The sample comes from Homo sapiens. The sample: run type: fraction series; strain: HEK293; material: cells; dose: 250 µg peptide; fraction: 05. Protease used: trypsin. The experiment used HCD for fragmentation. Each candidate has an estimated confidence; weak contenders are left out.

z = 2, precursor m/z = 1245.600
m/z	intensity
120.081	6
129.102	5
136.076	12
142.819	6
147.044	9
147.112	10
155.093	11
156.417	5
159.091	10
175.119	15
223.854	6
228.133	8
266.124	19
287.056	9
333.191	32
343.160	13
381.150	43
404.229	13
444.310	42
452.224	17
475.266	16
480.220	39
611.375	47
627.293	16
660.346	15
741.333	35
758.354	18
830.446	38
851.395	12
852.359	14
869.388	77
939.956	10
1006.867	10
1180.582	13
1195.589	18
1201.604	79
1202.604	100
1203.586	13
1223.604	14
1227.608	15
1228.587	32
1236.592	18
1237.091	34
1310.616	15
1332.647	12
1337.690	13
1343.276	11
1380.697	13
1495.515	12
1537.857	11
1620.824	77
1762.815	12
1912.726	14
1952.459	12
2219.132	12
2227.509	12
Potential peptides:
1. HQDVFNQPTLNSFMGLGQAAWK as its M+1 isotope (90%)
Chemical formula: C112H165N31O32S
Calculated mass: 2488.1958 Da
Backbone bonds with an ion: 14 of 21
Measured neutral mass: 2489.185 Da (M+1 peak)
Order not shown by the fragments: H1-Q2, P8-L10, S12-M14, G15-L16, G17-Q18
Fragment assignments:
F immonium 120.081
y1-H2O 129.102
y1 147.112
W immonium 159.091
int(LN) 228.133
b2 266.124
y2 333.191
int(QDV) 343.160
b3 381.150
y3 404.229
a4 452.224
y4 475.266
b4 480.220
b5 627.293
y6 660.346
b6 741.333
y8 830.446
b7-NH3 852.359
b7 869.388
b10 1180.582
y11 1195.589
precursor-NH3^2+ 1236.592
precursor-NH3^2+ isotope 1237.091
y15 1620.824